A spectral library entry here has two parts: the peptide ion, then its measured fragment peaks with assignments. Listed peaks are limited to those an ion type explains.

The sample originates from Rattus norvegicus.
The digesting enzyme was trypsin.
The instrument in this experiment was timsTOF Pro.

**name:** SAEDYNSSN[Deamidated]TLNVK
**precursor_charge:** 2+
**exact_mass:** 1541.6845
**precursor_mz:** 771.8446
ProductMz  intensity  annotation
--------------------------------
360.222    12         y3
393.134    12         internal DYN
403.144    77         b4
473.305    22         y4
538.208    100        a5
548.200    19         b5-H2O
557.315    14         y5-NH3
566.205    18         b5
619.774    11         y11-NH3++
628.287    13         y11++
663.219    23         b6-NH3
680.241    19         b6
684.301    24         y12-NH3++
689.377    32         y6
692.802    17         y12++
719.824    13         y13-NH3++
750.254    10         b7-NH3
762.853    12         prec-H2O++
763.336    42         prec-NH3++
776.413    10         y7
863.431    48         y8
959.477    15         y9-H2O
977.479    68         y9
1052.359   15         b10-H2O
1140.527   29         y10
Match confidence: strong